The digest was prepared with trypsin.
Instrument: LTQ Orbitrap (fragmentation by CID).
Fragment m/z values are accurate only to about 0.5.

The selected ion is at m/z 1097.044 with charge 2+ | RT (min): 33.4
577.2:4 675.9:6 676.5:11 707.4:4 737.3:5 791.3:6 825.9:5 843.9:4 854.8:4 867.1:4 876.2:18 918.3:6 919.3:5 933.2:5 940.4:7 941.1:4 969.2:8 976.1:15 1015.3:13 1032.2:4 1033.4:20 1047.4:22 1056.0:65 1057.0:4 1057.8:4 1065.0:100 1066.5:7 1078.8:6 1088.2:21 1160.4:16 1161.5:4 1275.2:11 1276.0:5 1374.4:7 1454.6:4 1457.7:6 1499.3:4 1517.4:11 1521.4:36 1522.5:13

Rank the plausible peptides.
EIAETKM(+15.99)VDLNAADVEAAMR
Reliability: probable, 90%

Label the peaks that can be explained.
y5: 577.2
y9: 933.2
y10: 1047.4
y11: 1160.4
y12: 1275.2
y14: 1521.4
y16++: 876.2
y17++: 940.4
y18++: 976.1
b8: 918.3
b9: 1033.4
b14: 1517.4
b9-H2O: 1015.3
prec-H2O++: 1088.2
b8 13C: 919.3
y11 13C: 1161.5
y14 13C: 1522.5

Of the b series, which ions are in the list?
b8, b9 and b14.

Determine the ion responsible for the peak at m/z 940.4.
m/z 940.4 is assigned as y17++, that is, the last 17 residues (ETKMVDLNAADVEAAMR), charge 2+.